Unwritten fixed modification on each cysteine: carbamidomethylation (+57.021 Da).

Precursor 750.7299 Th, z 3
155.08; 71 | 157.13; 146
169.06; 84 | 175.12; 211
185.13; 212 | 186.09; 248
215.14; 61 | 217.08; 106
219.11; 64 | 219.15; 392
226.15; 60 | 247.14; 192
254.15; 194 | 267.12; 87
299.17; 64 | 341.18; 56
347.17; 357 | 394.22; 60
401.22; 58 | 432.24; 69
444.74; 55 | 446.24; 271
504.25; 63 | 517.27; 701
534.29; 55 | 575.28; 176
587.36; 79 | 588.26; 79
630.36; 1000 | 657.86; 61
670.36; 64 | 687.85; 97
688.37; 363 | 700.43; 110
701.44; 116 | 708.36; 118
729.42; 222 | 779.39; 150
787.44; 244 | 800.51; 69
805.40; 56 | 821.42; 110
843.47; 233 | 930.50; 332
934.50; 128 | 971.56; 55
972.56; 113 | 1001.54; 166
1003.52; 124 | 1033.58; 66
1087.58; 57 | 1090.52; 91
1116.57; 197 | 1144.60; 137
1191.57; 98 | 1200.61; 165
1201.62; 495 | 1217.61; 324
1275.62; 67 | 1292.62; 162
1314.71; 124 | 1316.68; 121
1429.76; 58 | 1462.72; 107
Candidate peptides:
* VFPGVSYALVTDASNVIAVGDR [confident]
Elemental formula: C101H160N26O32
Precursor error: -0.6 ppm
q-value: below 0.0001
Species: Cupriavidus necator
Residues whose order the peaks leave open: V1-F2, P3-G4, V5-A8, G20-D21
Peak labels: y1 at 175.12, y3 at 347.17, y4 at 446.24, y5 at 517.27, y6 at 630.36, y7 at 729.42, y8 at 843.47, y9 at 930.50, y10 at 1001.54, y11 at 1116.57, y12 at 1217.61, y13 at 1316.68, y14 at 1429.76, b2 at 247.14, b4 at 401.22, b8 at 821.42, b9 at 934.50, b10 at 1033.58, a2 at 219.15, int PG at 155.08, int AL-28 at 157.13, int AL at 185.13, int TD at 217.08, int PGV at 254.15, int PGVS at 341.18, int PGVSY at 504.25, int PGVSYA at 575.28

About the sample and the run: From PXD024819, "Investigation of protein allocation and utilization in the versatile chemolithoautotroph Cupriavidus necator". The sample was taken from Cupriavidus necator H16. The sample: strain: H16 (DSM 428); genome: GCA_000009285.2; material: whole cells; setting: chemostat steady state; medium: minimal medium, ammonium limitation (fructose carbon source); dilution rate: 0.20 per hour. Digestion enzyme: trypsin. Fragmentation: HCD; instrument: Q Exactive HF.